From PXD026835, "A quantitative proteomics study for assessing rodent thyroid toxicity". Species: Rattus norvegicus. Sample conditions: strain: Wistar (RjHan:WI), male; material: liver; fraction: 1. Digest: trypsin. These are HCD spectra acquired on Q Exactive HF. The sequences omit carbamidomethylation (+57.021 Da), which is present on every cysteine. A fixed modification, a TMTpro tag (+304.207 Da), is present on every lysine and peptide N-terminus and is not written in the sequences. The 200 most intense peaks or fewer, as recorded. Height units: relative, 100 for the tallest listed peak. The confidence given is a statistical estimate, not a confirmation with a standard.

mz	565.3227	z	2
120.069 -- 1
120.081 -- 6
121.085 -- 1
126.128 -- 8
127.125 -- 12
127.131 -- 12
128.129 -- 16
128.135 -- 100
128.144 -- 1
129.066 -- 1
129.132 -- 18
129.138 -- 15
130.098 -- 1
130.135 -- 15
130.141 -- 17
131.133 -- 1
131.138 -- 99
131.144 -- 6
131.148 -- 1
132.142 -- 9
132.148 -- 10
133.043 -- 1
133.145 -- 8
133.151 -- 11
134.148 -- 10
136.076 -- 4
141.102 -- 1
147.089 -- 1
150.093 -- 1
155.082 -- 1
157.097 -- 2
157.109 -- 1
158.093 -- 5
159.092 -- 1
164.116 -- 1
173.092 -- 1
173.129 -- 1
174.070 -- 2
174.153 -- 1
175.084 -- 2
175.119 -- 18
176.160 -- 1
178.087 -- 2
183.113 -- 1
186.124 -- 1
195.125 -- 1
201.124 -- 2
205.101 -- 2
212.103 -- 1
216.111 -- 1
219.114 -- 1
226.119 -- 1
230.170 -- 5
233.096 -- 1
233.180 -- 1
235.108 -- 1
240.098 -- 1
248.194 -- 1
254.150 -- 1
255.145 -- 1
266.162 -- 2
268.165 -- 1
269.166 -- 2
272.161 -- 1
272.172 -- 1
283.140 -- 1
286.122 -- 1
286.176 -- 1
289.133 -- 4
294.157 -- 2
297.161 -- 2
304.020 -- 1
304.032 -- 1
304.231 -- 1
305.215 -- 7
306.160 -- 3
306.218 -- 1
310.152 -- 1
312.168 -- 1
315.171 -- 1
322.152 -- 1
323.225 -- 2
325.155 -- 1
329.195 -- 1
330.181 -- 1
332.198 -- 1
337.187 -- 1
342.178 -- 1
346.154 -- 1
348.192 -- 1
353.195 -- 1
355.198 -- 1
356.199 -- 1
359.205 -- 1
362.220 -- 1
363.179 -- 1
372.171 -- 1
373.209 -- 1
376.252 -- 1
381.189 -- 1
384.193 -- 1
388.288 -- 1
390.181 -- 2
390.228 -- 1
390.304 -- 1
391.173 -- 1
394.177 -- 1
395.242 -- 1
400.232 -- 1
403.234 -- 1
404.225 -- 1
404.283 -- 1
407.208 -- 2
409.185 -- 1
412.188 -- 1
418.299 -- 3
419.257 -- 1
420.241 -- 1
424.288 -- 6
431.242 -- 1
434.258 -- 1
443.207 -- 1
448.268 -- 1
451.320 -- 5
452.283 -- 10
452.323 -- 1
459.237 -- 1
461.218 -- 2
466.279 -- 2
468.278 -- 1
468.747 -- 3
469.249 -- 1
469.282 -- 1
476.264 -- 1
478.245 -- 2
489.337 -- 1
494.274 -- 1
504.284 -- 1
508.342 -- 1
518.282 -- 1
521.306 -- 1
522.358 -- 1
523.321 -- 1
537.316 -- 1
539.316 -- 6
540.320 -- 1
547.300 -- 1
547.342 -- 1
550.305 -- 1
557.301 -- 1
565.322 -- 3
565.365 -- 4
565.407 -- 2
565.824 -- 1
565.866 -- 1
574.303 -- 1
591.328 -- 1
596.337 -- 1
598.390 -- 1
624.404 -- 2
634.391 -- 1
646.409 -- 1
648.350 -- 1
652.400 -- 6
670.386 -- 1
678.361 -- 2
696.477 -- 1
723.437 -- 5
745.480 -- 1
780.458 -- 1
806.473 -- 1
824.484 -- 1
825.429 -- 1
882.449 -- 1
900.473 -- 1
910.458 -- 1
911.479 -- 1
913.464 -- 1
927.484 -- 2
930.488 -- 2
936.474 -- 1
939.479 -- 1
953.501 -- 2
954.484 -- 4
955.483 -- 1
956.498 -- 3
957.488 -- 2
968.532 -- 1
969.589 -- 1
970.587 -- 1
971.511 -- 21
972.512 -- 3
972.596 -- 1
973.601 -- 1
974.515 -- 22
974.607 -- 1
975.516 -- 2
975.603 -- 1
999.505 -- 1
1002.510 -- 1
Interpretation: FSLATMR
Probability: 99%
Modifications: only the fixed ones; Calculated monoisotopic mass: 1128.6286 Da; Precursor mass error: +2.0 ppm; Explained intensity: 69%; Bonds covered: 6 of 6; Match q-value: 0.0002; Measured neutral mass: 1128.631 Da
Fragment matches:
imm. F 120.081
imm. F M+1 121.085
reporter ion 126.128
reporter ion 127.125
reporter ion 127.131
reporter ion 128.129
reporter ion 128.135
reporter ion 129.132
reporter ion 129.138
reporter ion 130.135
reporter ion 130.141
reporter ion 131.133
reporter ion 131.138
reporter ion 131.144
reporter ion 131.148
reporter ion 132.142
reporter ion 132.148
reporter ion 133.145
reporter ion 133.151
reporter ion 134.148
y1-H2O 157.109
y1-NH3 158.093
y1 175.119
internal SLA-H2O 254.150
internal LAT-H2O 268.165
internal SLA 272.161
internal LAT 286.176
y2-NH3 289.133
tag ion 305.215
y2 306.160
tag ion M+1 306.218
internal SLAT 373.209
y3-NH3 390.181
y3 407.208
a1 424.288
b1 452.283
y4-NH3 461.218
y4 478.245
b2-H2O 521.306
b2 539.316
b2 M+1 540.320
precursor 2+ 565.322
precursor 2+ M+1 565.824
y5-NH3 574.303
y5 591.328
a3 624.404
b3-H2O 634.391
b3 652.400
y6 678.361
b4 723.437
b5-H2O 806.473
b5 824.484